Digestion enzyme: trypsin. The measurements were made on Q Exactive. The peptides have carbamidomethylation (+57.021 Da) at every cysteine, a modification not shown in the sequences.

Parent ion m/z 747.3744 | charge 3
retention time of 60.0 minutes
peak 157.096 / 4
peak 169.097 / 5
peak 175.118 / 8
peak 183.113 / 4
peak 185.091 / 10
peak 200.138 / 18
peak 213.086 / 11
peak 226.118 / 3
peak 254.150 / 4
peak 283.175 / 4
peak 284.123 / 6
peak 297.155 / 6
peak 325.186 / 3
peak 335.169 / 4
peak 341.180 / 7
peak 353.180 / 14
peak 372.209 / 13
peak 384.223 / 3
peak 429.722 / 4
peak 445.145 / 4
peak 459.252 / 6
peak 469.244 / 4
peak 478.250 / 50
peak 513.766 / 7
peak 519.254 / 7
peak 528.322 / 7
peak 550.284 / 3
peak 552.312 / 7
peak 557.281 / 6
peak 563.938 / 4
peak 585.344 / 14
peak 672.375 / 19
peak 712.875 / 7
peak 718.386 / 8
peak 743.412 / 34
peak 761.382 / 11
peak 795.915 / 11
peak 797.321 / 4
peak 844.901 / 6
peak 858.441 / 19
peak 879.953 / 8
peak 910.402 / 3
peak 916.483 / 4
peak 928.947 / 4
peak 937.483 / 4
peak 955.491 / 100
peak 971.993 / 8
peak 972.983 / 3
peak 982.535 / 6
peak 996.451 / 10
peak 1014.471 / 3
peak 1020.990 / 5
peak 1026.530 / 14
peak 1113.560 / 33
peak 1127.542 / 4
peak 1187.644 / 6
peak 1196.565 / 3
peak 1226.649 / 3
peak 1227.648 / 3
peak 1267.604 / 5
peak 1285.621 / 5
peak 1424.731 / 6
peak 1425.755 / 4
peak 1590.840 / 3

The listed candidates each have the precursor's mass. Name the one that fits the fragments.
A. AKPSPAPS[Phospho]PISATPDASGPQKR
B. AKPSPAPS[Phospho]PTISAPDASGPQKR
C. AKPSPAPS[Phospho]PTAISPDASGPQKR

AKPSPAPS[Phospho]PTISAPDASGPQKR, choice B.

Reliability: 0.99
Annotation: 175.118 y1, 528.322 y4, 585.344 y5, 672.375 y6, 743.412 y7, 372.209 y7++, 858.441 y8, 429.722 y8++, 955.491 y9, 478.250 y9++, 1026.530 y10, 513.766 y10++, 1113.560 y11, 557.281 y11++, 1226.649 y12, 1424.731 y14, 712.875 y14++, 844.901 y16++, 928.947 y18++, 1020.990 y20++, 200.138 b2, 384.223 b4, 552.312 b6, 325.186 b7++, 1014.471 b10, 1127.542 b11, 1285.621 b13, 937.483 y9-H2O, 469.244 y9-H2O++, 795.915 y16-H3PO4++, 879.953 y18-H3PO4++, 971.993 y20-H3PO4++, 183.113 b2-NH3, 718.386 b8-H3PO4, 916.483 b10-H3PO4, 996.451 b10-H2O, 1196.565 b12-H2O, 1187.644 b13-H3PO4, 1267.604 b13-H2O, 157.096 int(PS-CO), 169.097 int(PA), 185.091 int(PS), 213.086 int(PD), 226.118 int(PQ), 284.123 int(APD), 353.180 int(PSPA), 1227.648 y12 isotope